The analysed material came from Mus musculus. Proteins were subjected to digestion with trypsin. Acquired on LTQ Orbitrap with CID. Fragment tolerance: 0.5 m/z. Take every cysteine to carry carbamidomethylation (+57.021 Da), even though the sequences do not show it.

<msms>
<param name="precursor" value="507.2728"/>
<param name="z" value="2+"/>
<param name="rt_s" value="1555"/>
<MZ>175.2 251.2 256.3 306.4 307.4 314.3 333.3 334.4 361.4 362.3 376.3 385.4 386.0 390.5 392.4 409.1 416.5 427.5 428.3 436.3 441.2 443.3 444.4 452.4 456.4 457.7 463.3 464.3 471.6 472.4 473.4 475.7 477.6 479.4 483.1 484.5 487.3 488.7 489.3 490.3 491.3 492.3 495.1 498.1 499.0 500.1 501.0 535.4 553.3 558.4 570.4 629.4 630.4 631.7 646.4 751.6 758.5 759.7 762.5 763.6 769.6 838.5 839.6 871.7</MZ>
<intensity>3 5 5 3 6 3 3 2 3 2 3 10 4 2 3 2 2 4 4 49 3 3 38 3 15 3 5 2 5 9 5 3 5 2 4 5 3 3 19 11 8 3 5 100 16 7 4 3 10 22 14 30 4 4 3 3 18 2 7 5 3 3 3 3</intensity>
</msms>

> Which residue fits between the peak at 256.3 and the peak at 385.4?
A gap of 129.1 fits glutamate (E), residue mass 129.0.

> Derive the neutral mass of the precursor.
Neutral mass: 1012.531 Da; formula: (m/z − 1.00728) × 2.

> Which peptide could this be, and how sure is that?
AALEANPTAR
Conf.: 99%

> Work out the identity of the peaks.
498.1  precursor-H2O(2+)
436.3  y8(2+)
444.4  y4
629.4  y6
558.4  y5
758.5  y7
456.4  b5
570.4  b6
553.3  b6-NH3
385.4  b4
256.3  b3
630.4  y6 13C
839.6  b9
175.2  y1
759.7  y7 13C

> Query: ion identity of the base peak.
That's precursor-H2O(2+) at m/z 498.1, in other words the whole peptide after loss of water.

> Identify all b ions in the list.
b3, b4, b5, b6 and b9.